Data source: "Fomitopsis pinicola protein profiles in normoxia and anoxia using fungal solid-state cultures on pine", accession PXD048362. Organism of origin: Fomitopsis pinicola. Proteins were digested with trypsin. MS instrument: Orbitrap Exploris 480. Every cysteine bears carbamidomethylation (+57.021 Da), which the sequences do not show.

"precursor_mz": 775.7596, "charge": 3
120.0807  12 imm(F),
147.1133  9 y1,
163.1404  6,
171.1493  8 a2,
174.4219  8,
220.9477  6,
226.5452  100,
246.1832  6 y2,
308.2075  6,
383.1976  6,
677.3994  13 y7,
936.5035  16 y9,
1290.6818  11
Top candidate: VVGIHIIGLGSDEVMQGFGVAVK
Match probability: 60%
Neutral mass: 2324.257 Da